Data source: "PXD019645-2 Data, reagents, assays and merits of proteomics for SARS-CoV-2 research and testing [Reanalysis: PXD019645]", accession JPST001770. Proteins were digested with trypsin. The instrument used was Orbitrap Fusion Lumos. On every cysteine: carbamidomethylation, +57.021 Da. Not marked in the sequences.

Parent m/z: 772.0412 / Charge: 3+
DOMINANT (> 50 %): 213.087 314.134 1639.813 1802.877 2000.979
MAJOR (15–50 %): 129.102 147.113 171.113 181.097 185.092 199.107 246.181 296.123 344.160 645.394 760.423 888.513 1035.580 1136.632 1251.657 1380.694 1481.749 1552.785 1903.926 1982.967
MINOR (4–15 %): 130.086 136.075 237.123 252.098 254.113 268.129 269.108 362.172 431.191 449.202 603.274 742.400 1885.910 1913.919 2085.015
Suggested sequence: DPTPTYSATEDTFKDTANLVK
Confidence: 99%
Competing matches: -
Calculated mass: 2313.1012 Da
Mass error: +0.2 ppm
Intensity explained: 91%
Bond coverage: 16 of 20
Fragment ions: y18 = 2000.98 | y15 = 1639.81 | b3 = 314.13 | y16 = 1802.88 | b2 = 213.09 | a2 = 185.09 | y17 = 1903.93 | int(PT) = 199.11 | int(PT-CO) = 171.11 | y7 = 760.42 | y14 = 1552.79 | y8 = 888.51 | y13 = 1481.75 | y10 = 1136.63 | y1 = 147.11 | y18-H2O = 1982.97 | b3-H2O = 296.12 | y12 = 1380.69 | y1-H2O = 129.10 | y6 = 645.39 | y9 = 1035.58 | y11 = 1251.66 | y2 = 246.18 | int(PT-H2O) = 181.10 | int(PTY-H2O) = 344.16 | imm. Y = 136.08 | y17-H2O = 1885.91 | y1-NH3 = 130.09 | int(PTYS) = 449.20 | y19-NH3 = 2085.02 | int(PTY) = 362.17